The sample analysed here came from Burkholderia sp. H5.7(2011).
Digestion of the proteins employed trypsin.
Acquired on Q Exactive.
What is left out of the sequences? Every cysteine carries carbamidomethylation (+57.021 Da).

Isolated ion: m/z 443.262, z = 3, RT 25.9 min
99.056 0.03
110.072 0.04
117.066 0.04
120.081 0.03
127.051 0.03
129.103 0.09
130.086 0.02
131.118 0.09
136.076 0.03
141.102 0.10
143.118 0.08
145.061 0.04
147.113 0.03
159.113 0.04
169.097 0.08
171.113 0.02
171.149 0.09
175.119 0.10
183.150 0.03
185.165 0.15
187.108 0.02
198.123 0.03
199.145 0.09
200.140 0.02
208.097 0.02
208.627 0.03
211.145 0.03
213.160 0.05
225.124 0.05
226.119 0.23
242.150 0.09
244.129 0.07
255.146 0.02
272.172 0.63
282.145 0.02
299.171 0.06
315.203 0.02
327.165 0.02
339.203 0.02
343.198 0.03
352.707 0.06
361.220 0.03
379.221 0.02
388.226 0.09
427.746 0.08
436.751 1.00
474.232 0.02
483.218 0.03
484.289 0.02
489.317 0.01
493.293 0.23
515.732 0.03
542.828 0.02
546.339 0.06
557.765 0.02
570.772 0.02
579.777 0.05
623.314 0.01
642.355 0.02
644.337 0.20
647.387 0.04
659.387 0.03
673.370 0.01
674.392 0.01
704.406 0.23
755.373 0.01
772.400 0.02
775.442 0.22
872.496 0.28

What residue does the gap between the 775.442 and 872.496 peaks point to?
The gap equals 97.054 and corresponds to proline (P), which has a residue mass of 97.053.

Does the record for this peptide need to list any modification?
No, there is none to report.

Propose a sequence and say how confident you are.
GSVVLPAGTGKSVR
Probability correct: 99%

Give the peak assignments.
ion	m/z
y9²⁺	436.751
y9	872.496
b3-H2O	226.119
y10²⁺	493.293
y7	704.406
y8	775.442
int(VL-CO)	185.165
int(PA-CO)	141.102
y1	175.119
y8²⁺	388.226
int(VV)	199.145
int(VV-CO)	171.149
y9-H2O²⁺	427.746
int(PA)	169.097
b3	244.129
y5	546.339
y7²⁺	352.707
int(VL)	213.160
int(SV-CO)	159.113
y6	647.387
b2	145.061
a2	117.066
int(LP-CO)	183.150
y3	361.220
int(LP)	211.145
b4	343.198
b2-H2O	127.051
y11²⁺	542.828
y8-H2O²⁺	379.221
a4	315.203
b11²⁺	484.289
int(SV)	187.108
int(LPAG)	339.203
int(PAGT)	327.165
y4	489.317

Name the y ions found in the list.
y1, y3, y4, y5, y6, y7, y8, y9, y10 and y11.

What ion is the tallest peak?
m/z 436.751 is identified as y9²⁺, representing the last 9 residues (PAGTGKSVR), charge 2+.